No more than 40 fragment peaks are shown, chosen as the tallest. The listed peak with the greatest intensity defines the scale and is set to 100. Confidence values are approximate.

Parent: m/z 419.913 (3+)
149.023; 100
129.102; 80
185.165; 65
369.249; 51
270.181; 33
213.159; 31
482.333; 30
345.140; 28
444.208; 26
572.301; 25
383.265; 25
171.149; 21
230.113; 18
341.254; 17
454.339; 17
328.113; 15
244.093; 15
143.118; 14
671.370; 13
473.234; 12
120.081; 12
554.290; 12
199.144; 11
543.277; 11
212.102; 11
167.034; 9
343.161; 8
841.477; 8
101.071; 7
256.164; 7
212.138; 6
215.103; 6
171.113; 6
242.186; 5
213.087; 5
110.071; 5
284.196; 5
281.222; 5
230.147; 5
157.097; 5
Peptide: not identified
Observed mass: 1256.717 Da

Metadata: The sample was prepared from Flavobacterium johnsoniae. Experimental condition: strain: CJ1827 (streptomycin-resistant derivative of ATCC 17061); material: cell lysate; medium: Casitone Yeast Extract (CYE); extract: anti-GFP co-immunoprecipitation after DSSO cross-linking. Protein cleavage by trypsin. Measured on Q Exactive Plus. Peaks come from MaxQuant's processed lists, in which most multiply charged fragments are given as 1+.